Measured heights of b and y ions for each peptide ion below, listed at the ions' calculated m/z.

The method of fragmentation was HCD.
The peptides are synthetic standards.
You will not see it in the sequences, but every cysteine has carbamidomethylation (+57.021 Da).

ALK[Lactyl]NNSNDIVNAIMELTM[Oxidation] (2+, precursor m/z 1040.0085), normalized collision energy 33
• 166.05: 481 [y1]
• 185.13: 78 [b2]
• 267.10: 999 [y2]
• 380.18: 191 [y3]
• 385.24: 218 [b3]
• 499.29: 42 [b4]
• 509.23: 38 [y4]
• 521.76: 26 [b9 2+]
• 571.30: 59 [b10 2+]
• 613.33: 63 [b5]
• 628.32: 50 [b11 2+]
• 640.27: 90 [y5]
• 663.84: 261 [b12 2+]
• 700.36: 43 [b6]
• 720.38: 17 [b13 2+]
• 753.35: 15 [y6]
• 814.41: 19 [b7]
• 929.43: 122 [b8]
• 957.49: 17 [b17 2+]
• 1042.52: 106 [b9]
• 1141.58: 47 [b10]
• 1255.63: 25 [b11]
• 1326.66: 135 [b12]
• 1439.75: 18 [b13]

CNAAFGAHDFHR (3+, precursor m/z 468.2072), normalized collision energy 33
• 175.12: 795 [y1]
• 275.08: 347 [b2]
• 312.18: 205 [y2]
• 346.12: 204 [b3]
• 356.17: 885 [y5 2+]
• 391.69: 218 [y6 2+]
• 417.16: 28 [b4]
• 420.20: 795 [y7 2+]
• 459.25: 725 [y3]
• 493.73: 999 [y8 2+]
• 529.25: 355 [y9 2+]
• 564.77: 241 [y10 2+]
• 574.27: 859 [y4]
• 621.79: 28 [y11 2+]
• 711.33: 579 [y5]
• 782.37: 230 [y6]
• 839.39: 760 [y7]
• 986.46: 386 [y8]
• 1057.50: 98 [y9]

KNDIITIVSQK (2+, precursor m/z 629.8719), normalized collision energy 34
• 147.11: 140 [y1]
• 275.17: 35 [y2]
• 358.17: 567 [b3]
• 471.26: 574 [b4]
• 584.34: 160 [b5]
• 675.40: 909 [y6]
• 788.49: 999 [y7]
• 901.57: 366 [y8]

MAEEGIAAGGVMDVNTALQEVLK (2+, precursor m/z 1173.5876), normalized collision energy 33
• 147.11: 819 [y1]
• 260.20: 623 [y2]
• 359.27: 552 [y3]
• 616.37: 532 [y5]
• 729.45: 999 [y6]
• 800.49: 673 [y7]
• 1015.58: 933 [y9]

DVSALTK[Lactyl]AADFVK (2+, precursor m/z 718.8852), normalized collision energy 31
• 147.11: 630 [y1]
• 215.10: 945 [b2]
• 246.18: 213 [y2]
• 302.13: 628 [b3]
• 373.17: 667 [b4]
• 393.25: 357 [y3]
• 425.74: 32 [y7 2+]
• 476.26: 382 [y8 2+]
• 508.28: 298 [y4]
• 532.80: 91 [y9 2+]
• 568.32: 27 [y10 2+]
• 579.31: 387 [y5]
• 587.30: 117 [b6]
• 596.30: 44 [b11 2+]
• 650.35: 759 [y6]
• 787.42: 63 [b7]
• 850.47: 562 [y7]
• 858.46: 95 [b8]
• 951.51: 999 [y8]
• 1044.52: 8 [b10]
• 1064.60: 442 [y9]
• 1135.64: 151 [y10]
• 1191.59: 19 [b11]
• 1222.67: 398 [y11]
• 1290.66: 20 [b12]
• 1321.74: 27 [y12]

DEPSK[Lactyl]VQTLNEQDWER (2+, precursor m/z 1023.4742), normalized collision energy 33
• 175.12: 392 [y1]
• 245.08: 155 [b2]
• 342.13: 86 [b3]
• 490.24: 383 [y3]
• 629.28: 93 [b5]
• 733.33: 174 [y5]
• 862.37: 212 [y6]
• 901.44: 126 [y14 2+]
• 976.41: 460 [y7]
• 1089.50: 276 [y8]
• 1190.54: 613 [y9]
• 1318.60: 999 [y10]
• 1417.67: 638 [y11]

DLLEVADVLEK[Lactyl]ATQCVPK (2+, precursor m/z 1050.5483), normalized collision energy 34
• 147.11: 112 [y1]
• 229.12: 834 [b2]
• 244.17: 999 [y2]
• 342.20: 699 [b3]
• 343.23: 143 [y3]
• 471.24: 639 [b4]
• 570.31: 243 [b5]
• 641.35: 130 [b6]
• 756.38: 226 [b7]
• 799.42: 62 [b14 2+]
• 855.45: 190 [b8]
• 879.95: 34 [y15 2+]
• 928.97: 39 [b16 2+]
• 968.53: 42 [b9]
• 1097.57: 51 [b10]
• 1297.69: 31 [b11]

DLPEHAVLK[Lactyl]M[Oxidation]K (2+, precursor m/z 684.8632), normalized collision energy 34
• 147.11: 148 [y1]
• 229.12: 175 [b2]
• 294.15: 222 [y2]
• 326.17: 33 [b3]
• 455.21: 26 [b4]
• 457.76: 566 [y7 2+]
• 494.26: 181 [y3]
• 522.28: 71 [y8 2+]
• 570.81: 999 [y9 2+]
• 592.27: 72 [b5]
• 607.35: 236 [y4]
• 627.35: 114 [y10 2+]
• 663.31: 223 [b6]
• 706.42: 201 [y5]
• 762.38: 165 [b7]
• 777.45: 357 [y6]
• 875.46: 144 [b8]
• 914.51: 287 [y7]
• 1043.56: 101 [y8]
• 1075.58: 89 [b9]
• 1140.61: 182 [y9]
• 1222.61: 19 [b10]